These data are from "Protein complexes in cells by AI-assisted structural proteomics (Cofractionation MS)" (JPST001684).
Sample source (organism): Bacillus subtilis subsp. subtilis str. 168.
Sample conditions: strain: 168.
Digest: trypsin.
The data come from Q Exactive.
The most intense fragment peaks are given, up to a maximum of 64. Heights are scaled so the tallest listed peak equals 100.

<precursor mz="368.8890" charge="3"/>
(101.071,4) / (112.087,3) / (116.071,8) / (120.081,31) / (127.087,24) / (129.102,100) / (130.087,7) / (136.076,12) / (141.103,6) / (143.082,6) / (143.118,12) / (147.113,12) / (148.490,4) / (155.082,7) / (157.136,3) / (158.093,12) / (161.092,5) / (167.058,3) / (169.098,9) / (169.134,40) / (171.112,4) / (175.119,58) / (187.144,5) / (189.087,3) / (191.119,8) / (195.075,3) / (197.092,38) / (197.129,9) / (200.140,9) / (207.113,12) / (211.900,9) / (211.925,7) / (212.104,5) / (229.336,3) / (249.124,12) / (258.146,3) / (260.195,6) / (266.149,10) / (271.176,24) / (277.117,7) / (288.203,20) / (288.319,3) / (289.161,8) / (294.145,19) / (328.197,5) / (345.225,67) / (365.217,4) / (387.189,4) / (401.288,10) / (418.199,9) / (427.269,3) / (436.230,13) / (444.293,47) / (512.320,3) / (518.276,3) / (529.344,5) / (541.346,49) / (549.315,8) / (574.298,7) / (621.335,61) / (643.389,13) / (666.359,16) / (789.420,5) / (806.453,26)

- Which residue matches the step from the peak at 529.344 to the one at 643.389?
  A residue mass of 114.043, that of asparagine (N), matches the observed gap of 114.045.

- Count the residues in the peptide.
  Residue count: 9.

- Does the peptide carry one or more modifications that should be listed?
  No modification to report.

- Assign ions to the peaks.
  - 175.119: y1+
- 288.203: y2+
- 401.288: y3+
- 529.344: y4+
- 643.389: y5+
- 806.453: y6+
- 171.112: b2+
- 158.093: y1-NH3+
- 271.176: y2-NH3+
- 512.320: y4-NH3+
- 789.420: y6-NH3+
- 141.103: b3-H2O++
- 143.118: a2+
- 101.071: immonium Q
- 112.087: immonium R-NH3
- 136.076: immonium Y

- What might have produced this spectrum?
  {"VAKYNQLLR": "almost certain, 99%"}

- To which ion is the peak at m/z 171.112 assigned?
  m/z 171.112 is labelled b2+, which refers to the first 2 residues (VA), charge 1+.